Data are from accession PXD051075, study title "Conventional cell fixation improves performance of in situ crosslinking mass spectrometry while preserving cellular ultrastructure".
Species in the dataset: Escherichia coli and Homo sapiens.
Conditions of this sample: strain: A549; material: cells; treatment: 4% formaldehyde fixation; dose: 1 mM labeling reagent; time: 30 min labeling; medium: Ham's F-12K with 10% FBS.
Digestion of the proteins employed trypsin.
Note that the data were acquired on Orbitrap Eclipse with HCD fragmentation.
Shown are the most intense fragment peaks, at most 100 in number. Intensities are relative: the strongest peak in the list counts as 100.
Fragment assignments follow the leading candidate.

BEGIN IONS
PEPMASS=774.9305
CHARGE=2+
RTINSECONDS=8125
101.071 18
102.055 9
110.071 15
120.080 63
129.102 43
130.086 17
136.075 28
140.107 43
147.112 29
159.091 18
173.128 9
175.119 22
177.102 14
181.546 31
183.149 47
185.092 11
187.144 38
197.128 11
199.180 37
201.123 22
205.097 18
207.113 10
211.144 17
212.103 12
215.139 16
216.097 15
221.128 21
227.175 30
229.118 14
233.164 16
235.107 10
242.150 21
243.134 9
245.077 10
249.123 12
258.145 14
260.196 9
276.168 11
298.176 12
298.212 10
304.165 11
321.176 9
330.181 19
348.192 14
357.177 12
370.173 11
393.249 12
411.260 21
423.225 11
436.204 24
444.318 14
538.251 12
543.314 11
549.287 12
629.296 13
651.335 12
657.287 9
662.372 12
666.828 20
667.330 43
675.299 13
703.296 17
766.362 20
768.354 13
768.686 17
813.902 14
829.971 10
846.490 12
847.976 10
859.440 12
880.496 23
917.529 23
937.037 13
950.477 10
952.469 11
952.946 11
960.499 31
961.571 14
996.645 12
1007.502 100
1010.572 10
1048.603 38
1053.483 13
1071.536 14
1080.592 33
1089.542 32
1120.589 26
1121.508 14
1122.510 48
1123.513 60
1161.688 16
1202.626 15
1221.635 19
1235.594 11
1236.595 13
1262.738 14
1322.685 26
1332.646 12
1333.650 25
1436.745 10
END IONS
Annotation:
* 147.112 = y1 +K
* 423.225 = y3 +FE
* 538.251 = y4 +D
* 651.335 = y5 +L
* 766.362 = y6 +D
* 950.477 = y7 +K[Propionyl]
* 1007.502 = y8 +G
* 1120.589 = y9 +I
* 1221.635 = y10 +T
* 1322.685 = y11 +T
* 227.175 = b2 +LL
* 129.102 = y1-H2O
* 130.086 = y1-NH3
* 258.145 = y2-H2O
* 411.260 = b4-H2O
* 199.180 = a2
* 357.177 = int(GK[Propionyl]D)
* 102.055 = Imm-E
* 120.080 = Imm-F
Ranking:
* LLTTIGK[Propionyl]DLDFEK: 0.90
Theoretical neutral mass: 1547.8447 Da
Bond coverage: 10 of 12
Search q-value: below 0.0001
Stretches of unproven order: F11-E12